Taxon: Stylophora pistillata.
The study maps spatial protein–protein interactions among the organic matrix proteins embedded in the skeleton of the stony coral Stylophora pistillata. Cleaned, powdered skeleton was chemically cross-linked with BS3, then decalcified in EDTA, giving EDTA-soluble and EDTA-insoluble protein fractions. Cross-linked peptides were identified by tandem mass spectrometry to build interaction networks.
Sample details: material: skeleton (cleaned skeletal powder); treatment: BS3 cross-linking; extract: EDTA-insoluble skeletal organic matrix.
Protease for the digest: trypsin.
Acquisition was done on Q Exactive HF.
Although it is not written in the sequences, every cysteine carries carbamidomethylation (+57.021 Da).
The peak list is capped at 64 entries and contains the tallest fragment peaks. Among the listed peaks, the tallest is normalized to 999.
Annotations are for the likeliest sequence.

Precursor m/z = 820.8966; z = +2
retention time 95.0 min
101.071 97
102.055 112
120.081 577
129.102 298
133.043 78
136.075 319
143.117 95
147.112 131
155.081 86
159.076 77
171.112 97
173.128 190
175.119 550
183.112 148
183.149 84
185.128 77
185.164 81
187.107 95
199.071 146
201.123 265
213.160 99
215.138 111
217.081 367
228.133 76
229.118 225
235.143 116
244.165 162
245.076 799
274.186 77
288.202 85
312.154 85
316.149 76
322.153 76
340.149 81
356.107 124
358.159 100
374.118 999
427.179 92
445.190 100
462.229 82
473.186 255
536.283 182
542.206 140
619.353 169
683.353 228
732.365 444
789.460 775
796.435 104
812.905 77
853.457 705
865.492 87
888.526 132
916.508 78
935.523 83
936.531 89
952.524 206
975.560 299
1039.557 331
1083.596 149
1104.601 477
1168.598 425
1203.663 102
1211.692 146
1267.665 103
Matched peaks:
175.119: y_1
322.153: y_2
536.283: y_4
683.353: y_5
796.435: y_6
853.457: y_7
952.524: y_8
1039.557: y_9
1168.598: y_10
1267.665: y_11
245.076: b_2
374.118: b_3
473.186: b_4
619.353: y_5-CH4SO
789.460: y_7-CH4SO
888.526: y_8-CH4SO
975.560: y_9-CH4SO
1104.601: y_10-CH4SO
1203.663: y_11-CH4SO
356.107: b_3-H2O
217.081: a_2
445.190: a_4
143.117: internal GL-CO
171.112: internal GL
187.107: internal SV
201.123: internal EV-CO
215.138: internal TL
229.118: internal EV
316.149: internal VES
340.149: internal EEV-H2O
358.159: internal EEV
102.055: Imm-E
120.081: Imm-F
Interpretation: DEEVESVGLFTLM[Oxidation]R
Confidence: 99%
Elemental formula: C70H113N17O26S | Monoisotopic mass: 1639.7763 Da | Error: +1.4 ppm | Matched intensity: 70% | Bonds covered: 11 of 13 | Source protein: Alpha collagen-like protein (M1SUN7) | Location: 13-26 | Taxon: Stylophora pistillata | Residues whose order the peaks leave open: D1-E2, T11-L12